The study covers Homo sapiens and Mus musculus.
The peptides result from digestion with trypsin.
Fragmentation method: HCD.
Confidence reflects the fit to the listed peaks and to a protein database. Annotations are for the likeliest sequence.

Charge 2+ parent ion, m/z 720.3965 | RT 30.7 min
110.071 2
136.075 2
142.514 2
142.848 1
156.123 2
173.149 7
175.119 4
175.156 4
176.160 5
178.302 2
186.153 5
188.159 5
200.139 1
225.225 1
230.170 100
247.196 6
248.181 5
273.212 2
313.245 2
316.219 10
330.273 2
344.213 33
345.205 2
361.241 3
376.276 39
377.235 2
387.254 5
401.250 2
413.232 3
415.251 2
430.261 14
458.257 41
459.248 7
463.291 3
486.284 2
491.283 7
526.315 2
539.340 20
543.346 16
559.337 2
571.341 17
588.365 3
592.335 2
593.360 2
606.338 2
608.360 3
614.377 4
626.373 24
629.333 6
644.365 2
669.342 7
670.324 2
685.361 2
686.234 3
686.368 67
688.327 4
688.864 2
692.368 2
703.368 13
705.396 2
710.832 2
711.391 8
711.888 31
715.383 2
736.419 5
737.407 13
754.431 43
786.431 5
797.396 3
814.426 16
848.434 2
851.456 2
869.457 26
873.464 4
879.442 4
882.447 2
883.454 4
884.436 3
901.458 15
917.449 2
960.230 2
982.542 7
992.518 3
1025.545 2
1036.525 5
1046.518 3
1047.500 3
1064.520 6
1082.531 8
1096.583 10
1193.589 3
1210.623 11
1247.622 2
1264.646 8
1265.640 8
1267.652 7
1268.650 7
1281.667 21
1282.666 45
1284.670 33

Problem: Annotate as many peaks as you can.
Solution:
136.075,imm. Y
230.170,cleaved tag
316.219,a1
344.213,b1
376.276,y1
430.261,a2
458.257,b2
539.340,y2
543.346,a3
571.341,b3
608.360,y3-H2O
626.373,y3
669.342,b4-NH3
686.368,b4
711.391,precursor-H2O²⁺
711.888,precursor-NH3²⁺
736.419,y4-H2O
737.407,y4-NH3
754.431,y4
786.431,a5
797.396,b5-NH3
814.426,b5
869.457,y5
873.464,a6
883.454,b6-H2O
884.436,b6-NH3
901.458,b6
982.542,y6
1036.525,a7
1046.518,b7-H2O
1047.500,b7-NH3
1064.520,b7
1096.583,y7

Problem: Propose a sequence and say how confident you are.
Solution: (+229.16)-NNIDQSYK(+229.16), very high, 99%